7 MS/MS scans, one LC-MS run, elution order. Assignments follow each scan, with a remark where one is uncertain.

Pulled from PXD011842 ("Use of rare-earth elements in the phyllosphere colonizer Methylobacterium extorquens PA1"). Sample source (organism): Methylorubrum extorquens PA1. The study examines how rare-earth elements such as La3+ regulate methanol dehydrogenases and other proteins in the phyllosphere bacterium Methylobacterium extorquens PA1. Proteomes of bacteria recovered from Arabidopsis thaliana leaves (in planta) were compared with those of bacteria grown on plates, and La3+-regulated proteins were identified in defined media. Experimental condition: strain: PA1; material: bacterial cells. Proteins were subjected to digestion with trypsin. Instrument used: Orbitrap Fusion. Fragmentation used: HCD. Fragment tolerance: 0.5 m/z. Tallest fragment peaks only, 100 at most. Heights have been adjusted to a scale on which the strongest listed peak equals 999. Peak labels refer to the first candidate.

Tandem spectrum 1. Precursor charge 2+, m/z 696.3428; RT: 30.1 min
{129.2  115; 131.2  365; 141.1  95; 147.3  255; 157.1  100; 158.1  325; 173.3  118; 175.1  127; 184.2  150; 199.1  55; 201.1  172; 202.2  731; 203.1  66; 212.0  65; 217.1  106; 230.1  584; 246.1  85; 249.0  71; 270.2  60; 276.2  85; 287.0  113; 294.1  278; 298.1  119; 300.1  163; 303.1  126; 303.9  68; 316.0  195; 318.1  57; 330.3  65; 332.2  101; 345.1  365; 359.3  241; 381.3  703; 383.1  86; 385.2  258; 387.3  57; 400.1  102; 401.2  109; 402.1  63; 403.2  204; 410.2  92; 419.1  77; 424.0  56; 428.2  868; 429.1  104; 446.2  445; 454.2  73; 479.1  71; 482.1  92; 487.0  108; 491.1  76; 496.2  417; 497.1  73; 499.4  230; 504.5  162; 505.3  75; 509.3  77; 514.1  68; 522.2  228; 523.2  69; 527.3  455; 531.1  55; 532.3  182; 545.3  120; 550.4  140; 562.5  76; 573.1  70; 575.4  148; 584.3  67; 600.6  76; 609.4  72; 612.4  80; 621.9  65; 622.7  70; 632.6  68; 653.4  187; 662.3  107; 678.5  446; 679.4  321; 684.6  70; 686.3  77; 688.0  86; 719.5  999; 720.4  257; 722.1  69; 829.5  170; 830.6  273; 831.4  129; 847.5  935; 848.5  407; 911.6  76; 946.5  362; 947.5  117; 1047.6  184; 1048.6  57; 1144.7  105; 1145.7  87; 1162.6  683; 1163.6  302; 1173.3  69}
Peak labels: 175.1 -> y1 +R | 246.1 -> y2 +A | 359.3 -> y3 +L | 575.4 -> y5 +TD | 662.3 -> y6 +S | 719.5 -> y7 +G | 847.5 -> y8 +Q | 946.5 -> y9 +V | 1047.6 -> y10 +T | 1162.6 -> y11 +D | 230.1 -> b2 +(+57.02)-TA | 345.1 -> b3 +D | 446.2 -> b4 +T | 545.3 -> b5 +V | 157.1 -> y1-H2O | 158.1 -> y1-NH3 | 829.5 -> y8-H2O | 212.0 -> b2-H2O | 428.2 -> b4-H2O | 527.3 -> b5-H2O | 131.2 -> a1 | 202.2 -> a2 | 429.1 -> b4-H2O M+1 | 720.4 -> y7 M+1 | 848.5 -> y8 M+1 | 947.5 -> y9 M+1 | 1048.6 -> y10 M+1 | 1163.6 -> y11 M+1
Matches:
  (+57.02)-TADTVQGSTDLAR (confidence 0.75)

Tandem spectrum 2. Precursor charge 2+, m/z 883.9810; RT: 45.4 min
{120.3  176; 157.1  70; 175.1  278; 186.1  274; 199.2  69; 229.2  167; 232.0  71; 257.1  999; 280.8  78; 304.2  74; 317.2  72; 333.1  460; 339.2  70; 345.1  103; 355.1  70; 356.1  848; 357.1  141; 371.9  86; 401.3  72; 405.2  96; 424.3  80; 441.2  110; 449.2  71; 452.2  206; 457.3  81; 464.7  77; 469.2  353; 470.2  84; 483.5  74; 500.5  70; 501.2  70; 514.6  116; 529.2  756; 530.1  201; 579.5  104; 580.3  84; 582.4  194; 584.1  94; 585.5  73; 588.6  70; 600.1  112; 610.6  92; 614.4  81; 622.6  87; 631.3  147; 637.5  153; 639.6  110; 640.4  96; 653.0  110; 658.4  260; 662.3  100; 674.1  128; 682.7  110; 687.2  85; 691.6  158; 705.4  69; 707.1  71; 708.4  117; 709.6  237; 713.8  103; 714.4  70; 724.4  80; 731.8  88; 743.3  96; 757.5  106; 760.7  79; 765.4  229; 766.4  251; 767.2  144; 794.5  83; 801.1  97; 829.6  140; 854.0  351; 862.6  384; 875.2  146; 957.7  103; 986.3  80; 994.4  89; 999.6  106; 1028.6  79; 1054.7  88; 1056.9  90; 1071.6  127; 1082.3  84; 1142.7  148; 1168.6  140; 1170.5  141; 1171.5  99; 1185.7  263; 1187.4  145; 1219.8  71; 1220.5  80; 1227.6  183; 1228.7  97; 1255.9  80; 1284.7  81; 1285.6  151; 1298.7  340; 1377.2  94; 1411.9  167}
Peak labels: 175.1 -> y1 +R | 333.1 -> y3 +GT | 529.2 -> y5 +PV | 658.4 -> y6 +E | 957.7 -> y8 +QK(+43.01) | 1071.6 -> y9 +N | 1185.7 -> y10 +N | 1298.7 -> y11 +I | 1411.9 -> y12 +L | 186.1 -> b2 +NA | 257.1 -> b3 +A | 356.1 -> b4 +V | 469.2 -> b5 +L | 582.4 -> b6 +I | 157.1 -> y1-H2O | 339.2 -> b4-NH3 | 452.2 -> b5-NH3 | 229.2 -> a3 | 875.2 -> p-H2O++ | 357.1 -> b4 M+1 | 470.2 -> b5 M+1 | 530.1 -> y5 M+1
Matches:
  NAAVLINNQK(+43.01)EPVGTR (confidence 0.90)
Mods: carbamylation on K10; Mass error: +2.2 ppm; Explained intensity: 43%; Taxon: Methylorubrum extorquens

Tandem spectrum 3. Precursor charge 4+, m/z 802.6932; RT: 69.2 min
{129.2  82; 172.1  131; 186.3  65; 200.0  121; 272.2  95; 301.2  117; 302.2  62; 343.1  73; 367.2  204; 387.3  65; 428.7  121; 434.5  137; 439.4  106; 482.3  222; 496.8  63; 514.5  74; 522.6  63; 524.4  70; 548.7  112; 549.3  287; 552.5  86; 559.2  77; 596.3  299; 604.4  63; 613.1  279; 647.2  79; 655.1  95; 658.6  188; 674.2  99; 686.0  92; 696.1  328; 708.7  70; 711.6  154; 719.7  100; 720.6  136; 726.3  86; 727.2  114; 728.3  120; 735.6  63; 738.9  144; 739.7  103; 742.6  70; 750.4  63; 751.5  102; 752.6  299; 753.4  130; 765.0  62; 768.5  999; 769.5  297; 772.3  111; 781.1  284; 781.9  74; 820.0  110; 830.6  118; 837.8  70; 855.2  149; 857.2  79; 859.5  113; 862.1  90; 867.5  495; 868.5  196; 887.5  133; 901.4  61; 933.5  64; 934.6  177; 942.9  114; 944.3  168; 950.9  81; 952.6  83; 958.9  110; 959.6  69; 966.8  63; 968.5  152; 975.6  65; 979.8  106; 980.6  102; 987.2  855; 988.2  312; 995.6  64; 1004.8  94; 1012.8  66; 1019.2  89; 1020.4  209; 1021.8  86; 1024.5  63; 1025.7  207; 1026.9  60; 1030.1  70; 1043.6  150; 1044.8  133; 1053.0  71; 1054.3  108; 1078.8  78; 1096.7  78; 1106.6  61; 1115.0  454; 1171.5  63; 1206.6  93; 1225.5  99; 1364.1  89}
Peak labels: 272.2 -> y2 +PR | 482.3 -> y4 +PL | 596.3 -> y5 +N | 711.6 -> y6 +D | 768.5 -> y7 +G | 867.5 -> y8 +V | 434.5 -> y8++ | 980.6 -> y9 +I | 887.5 -> y17++ | 944.3 -> y18++ +L | 129.2 -> b1 +(+57.02)-A | 200.0 -> b2 +A | 968.5 -> b10 | 1096.7 -> b11 +Q | 613.1 -> b12++ +Q | 830.6 -> b16++ | 987.2 -> b19++ +SPE | 658.6 -> b19+++ | 1043.6 -> b20++ +L | 696.1 -> b20+++ | 1115.0 -> b22++ +AA | 1171.5 -> b23++ +I | 1364.1 -> b27++ | 979.8 -> b29+++ +PL | 367.2 -> y3-H2O | 750.4 -> y7-H2O | 1206.6 -> b12-H2O | 172.1 -> a2 | 769.5 -> y7 M+1 | 868.5 -> y8 M+1
Matches:
  (+57.02)-AASGTKPNALQQPLKPSPELAAIVGDNPLPR (confidence 0.65)

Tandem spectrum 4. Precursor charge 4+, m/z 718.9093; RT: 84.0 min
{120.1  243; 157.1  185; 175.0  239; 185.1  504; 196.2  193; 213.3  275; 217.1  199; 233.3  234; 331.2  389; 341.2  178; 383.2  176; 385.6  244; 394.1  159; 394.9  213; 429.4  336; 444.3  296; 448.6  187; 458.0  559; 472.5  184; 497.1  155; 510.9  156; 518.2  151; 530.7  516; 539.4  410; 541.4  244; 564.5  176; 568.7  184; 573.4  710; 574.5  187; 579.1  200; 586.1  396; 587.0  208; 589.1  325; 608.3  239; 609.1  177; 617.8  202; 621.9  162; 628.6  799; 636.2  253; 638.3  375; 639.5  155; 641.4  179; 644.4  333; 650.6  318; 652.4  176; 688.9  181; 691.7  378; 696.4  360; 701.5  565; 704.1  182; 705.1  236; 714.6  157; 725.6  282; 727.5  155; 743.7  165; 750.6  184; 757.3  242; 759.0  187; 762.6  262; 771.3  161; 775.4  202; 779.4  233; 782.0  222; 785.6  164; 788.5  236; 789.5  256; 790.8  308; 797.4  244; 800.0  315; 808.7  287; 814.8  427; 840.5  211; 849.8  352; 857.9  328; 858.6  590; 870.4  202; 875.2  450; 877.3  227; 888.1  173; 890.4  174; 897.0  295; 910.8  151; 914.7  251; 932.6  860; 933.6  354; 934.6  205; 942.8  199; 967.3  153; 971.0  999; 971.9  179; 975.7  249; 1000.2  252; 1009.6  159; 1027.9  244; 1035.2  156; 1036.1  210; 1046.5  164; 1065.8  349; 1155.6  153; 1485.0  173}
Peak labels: -
Matches: unidentified

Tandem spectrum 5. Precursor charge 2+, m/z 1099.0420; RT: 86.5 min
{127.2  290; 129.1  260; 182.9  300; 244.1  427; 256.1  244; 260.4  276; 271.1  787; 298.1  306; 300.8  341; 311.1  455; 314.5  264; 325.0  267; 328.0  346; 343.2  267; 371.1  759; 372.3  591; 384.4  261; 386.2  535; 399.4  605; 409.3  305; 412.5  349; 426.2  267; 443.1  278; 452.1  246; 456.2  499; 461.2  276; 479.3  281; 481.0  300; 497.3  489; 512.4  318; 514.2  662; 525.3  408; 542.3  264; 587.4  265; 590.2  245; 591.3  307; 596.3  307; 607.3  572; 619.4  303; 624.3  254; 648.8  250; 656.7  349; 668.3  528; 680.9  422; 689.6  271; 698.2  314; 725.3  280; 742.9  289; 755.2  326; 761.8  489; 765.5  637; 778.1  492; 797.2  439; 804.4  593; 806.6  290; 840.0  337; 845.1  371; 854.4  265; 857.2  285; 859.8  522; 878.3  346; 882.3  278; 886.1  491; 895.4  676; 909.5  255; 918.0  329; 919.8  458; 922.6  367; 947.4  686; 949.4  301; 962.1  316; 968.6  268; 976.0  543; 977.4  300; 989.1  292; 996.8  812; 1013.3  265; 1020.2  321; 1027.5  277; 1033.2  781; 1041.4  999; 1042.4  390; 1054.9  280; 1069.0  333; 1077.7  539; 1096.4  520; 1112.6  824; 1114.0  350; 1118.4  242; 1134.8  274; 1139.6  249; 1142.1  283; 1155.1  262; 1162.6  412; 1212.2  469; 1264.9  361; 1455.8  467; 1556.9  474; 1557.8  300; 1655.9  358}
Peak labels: 607.3 -> y5 | 765.5 -> y7 +SA | 1041.4 -> y9 +YL | 1112.6 -> y10 +A | 1455.8 -> y13 +DEV | 1556.9 -> y14 +T | 1655.9 -> y15 +V | 271.1 -> b2 +VK(+43.01) | 386.2 -> b3 +D | 443.1 -> b4 +G | 542.3 -> b5 +V | 129.1 -> y1-H2O | 590.2 -> y5-NH3 | 426.2 -> b4-NH3 | 624.3 -> b6-NH3 | 725.3 -> b7-NH3 | 968.6 -> b9-H2O | 1139.6 -> b11-NH3 | 878.3 -> y8 or y16++ | 1042.4 -> y9 M+1 | 1557.8 -> y14 M+1
Matches:
  VK(+43.01)DGVVTDEVAYLSAMEEAK (confidence 0.85)
  (+43.01)-VKDGVVTDEVAYLSAMEEAK (confidence 0.05)
These differ only in where the modification sits.
Mods: carbamylation on K2; Mass error: +3.4 ppm; Explained intensity: 23%; Taxon: Methylorubrum extorquens

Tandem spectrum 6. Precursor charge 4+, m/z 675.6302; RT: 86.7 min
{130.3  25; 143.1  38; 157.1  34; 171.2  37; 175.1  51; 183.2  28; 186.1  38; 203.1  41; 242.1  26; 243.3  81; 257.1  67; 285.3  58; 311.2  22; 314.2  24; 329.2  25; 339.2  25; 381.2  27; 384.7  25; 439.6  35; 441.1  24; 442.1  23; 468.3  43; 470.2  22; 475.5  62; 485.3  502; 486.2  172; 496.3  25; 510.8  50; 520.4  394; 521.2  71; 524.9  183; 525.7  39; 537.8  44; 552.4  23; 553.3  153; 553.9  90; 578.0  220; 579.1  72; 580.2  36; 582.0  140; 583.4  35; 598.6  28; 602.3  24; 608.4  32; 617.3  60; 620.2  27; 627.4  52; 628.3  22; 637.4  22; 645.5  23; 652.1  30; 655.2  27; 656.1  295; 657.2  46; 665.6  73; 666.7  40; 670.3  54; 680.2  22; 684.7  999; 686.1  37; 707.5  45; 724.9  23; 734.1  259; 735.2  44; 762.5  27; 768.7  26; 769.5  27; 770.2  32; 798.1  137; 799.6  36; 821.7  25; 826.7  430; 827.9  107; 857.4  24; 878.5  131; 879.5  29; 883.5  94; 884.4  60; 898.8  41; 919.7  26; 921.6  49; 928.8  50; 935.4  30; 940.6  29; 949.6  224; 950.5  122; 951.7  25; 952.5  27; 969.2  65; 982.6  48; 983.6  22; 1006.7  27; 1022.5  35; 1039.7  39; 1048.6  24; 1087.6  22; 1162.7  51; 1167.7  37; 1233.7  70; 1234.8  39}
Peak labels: 175.1 -> y1 +R | 485.3 -> y4 +PGR | 243.3 -> y4++ | 883.5 -> y8 | 982.6 -> y9 +V | 520.4 -> y10++ +G | 578.0 -> y11++ +N(+0.98) | 656.1 -> y13++ +GV | 684.7 -> y14++ +G | 734.1 -> y15++ +V | 769.5 -> y16++ +A | 798.1 -> y17++ +G | 826.7 -> y18++ +G | 552.4 -> b7 | 878.5 -> b11 | 949.6 -> b12 +A | 1048.6 -> b13 +V | 524.9 -> b13++ | 553.3 -> b14++ +G | 1162.7 -> b15 +G | 582.0 -> b15++ | 1233.7 -> b16 +A | 314.2 -> y2-NH3 | 468.3 -> y4-NH3 | 1087.6 -> b14-H2O | 143.1 -> a2 | 486.2 -> y4 M+1 | 879.5 -> b11 M+1 | 884.4 -> y8 M+1 | 950.5 -> b12 M+1 | 983.6 -> y9 M+1 | 1234.8 -> b16 M+1
Matches:
  VAGPIGGIVGGAVGGAVGGVN(+0.98)GVLGIDPGRR (confidence 0.98)
Mods: deamidation on N21; Mass error: +1.4 ppm; Explained intensity: 66%; Taxon: Methylorubrum extorquens

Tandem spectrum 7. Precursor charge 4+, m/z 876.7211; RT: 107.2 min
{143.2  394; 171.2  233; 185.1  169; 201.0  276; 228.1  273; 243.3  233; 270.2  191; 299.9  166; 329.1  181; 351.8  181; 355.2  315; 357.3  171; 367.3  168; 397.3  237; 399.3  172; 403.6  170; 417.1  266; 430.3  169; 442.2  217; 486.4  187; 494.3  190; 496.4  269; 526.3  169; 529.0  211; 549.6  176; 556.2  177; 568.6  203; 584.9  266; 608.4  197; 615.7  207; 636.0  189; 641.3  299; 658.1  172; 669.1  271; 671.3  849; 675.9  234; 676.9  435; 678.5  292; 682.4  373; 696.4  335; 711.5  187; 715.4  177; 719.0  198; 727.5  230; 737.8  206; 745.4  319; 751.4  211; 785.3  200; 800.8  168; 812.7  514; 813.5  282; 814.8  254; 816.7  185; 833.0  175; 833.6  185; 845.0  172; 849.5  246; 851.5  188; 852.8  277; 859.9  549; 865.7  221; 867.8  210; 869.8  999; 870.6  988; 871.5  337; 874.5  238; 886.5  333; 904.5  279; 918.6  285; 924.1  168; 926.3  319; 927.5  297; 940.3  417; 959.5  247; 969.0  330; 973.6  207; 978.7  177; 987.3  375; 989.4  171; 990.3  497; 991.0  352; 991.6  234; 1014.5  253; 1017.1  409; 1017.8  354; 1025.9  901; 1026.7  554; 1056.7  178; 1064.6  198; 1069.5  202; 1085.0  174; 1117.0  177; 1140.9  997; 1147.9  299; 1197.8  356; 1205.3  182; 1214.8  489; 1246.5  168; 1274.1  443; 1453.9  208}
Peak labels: 812.7 -> y14++ | 926.3 -> y16++ +LN | 990.3 -> y17++ +Q | 1140.9 -> y20++ +TEA | 171.2 -> b2 +AV | 357.3 -> b4 +AD | 682.4 -> b7 +LVL | 969.0 -> b19++ | 143.2 -> a2 | 940.3 -> b9 or b18++ | 1025.9 -> y18++ or b20++ | 1453.9 -> b14 or y12
Matches:
  AVADLVLEEGLLTEAQLNGLLELEAMTHPTRR with an M+1 precursor (confidence 0.75)
  AVADLVLEEGLLTEAQLN(+0.98)GLLELEAMTHPTRR (confidence 0.25)
A deamidated peptide is hard to tell from a heavier isotope of the unmodified one.